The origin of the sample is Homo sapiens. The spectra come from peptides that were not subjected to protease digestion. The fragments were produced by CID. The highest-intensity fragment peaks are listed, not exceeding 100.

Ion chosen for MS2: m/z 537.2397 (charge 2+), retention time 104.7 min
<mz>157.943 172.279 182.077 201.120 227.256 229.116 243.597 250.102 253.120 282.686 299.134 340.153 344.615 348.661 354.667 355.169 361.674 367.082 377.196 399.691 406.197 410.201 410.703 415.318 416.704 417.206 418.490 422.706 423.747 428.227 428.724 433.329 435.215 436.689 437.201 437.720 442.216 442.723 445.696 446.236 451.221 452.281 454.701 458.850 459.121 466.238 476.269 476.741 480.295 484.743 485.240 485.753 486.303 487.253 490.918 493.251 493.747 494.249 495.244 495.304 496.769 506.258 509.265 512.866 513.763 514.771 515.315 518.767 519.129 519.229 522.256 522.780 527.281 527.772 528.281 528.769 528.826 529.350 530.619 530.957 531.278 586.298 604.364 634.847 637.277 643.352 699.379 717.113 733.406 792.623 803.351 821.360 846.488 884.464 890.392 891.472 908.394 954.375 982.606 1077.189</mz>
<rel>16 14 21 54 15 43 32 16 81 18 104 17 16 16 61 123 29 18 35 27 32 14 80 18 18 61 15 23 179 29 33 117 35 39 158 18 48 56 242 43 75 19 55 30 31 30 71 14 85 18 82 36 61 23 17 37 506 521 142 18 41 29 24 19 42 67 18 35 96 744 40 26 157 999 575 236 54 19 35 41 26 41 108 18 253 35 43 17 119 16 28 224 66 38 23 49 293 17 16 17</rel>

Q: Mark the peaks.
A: 908.394: b8, 637.277: b5, 445.696: b8-18(2+), 821.360: b7, 437.201: y4, 253.120: y2, 417.206: b3-18, 454.701: b8(2+), 522.256: b4, 435.215: b3, 803.351: b7-18, 890.392: b8-18, 340.153: y3

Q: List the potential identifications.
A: RMFSDPSSF
Match probability: 0.99
Probable co-eluting peptide: STGQIRFTY (2+), giving 487.253: b5, 586.298: y4, 643.352: b6, 699.379: y5, 884.464: y7, 891.472: b8